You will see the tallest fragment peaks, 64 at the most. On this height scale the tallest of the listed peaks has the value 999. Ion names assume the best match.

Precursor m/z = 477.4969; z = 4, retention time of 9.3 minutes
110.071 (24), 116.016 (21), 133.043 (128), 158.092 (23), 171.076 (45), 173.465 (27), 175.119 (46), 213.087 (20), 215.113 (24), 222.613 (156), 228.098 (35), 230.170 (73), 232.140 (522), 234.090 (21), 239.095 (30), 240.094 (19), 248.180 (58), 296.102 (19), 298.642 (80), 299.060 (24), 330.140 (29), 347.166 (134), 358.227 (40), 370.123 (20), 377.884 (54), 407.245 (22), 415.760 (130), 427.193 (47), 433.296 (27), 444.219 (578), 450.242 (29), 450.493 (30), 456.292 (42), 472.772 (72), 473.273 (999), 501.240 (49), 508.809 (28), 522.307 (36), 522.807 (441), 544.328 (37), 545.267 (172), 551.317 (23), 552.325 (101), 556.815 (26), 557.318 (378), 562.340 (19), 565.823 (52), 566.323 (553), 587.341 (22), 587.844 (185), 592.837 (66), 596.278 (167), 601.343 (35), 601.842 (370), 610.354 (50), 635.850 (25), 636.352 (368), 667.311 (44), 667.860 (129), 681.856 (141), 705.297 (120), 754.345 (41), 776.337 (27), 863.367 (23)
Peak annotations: y1+ +R (175.119), y2+ +G (232.140), y3+ +D (347.166), y4+ +P (444.219), y4++ (222.613), y5+ +T (545.267), y6+ +C(cam) (705.297), y7+ +A (776.337), y8+ +S (863.367), b1+ +(tmt)-Q (358.227), b3++ +DK(tmt) (415.760), b4++ +D (473.273), b5++ +V (522.807), b6++ +S (566.323), b7++ +A (601.842), b8++ +C(cam) (681.856), y1-NH3+ (158.092), y2-NH3+ (215.113), y3-NH3+ (330.140), y4-NH3+ (427.193), b3-NH3++ (407.245), b6-H2O++ (557.318), b7-H2O++ (592.837), internal PD (213.087), Imm-C(cam) (133.043), cleaved tag (230.170)
First choice: (tmt)-QDK(tmt)DVSAC(cam)TPDGR (confidence 99%)
Modifications: a TMT 6/10/11-plex tag on the N-terminus, a TMT 6/10/11-plex tag on K3 and carbamidomethylation on C8 | Formula: C72[13C]8H133N21[15N]2O28S | Error: -1.8 ppm | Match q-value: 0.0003 | Protein: Peroxidase (CTHT_0054130, G0SBM7) | Residues: 195-207 | Species: Chaetomium thermophilum | Order not fixed by the main ion series: D2-K3

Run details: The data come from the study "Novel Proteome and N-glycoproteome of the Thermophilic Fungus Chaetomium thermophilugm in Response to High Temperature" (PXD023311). The sample comes from Thermochaetoides thermophila. The sample: strain: CGMCC 3.17990; material: mycelium; medium: CCM medium; time: 3 days growth; temperature: 30, 50 and 55 °C mixed in one TMT set; fraction: 7. The protein sample was treated with trypsin for digestion. Recorded with HCD fragmentation (instrument: Q Exactive Plus).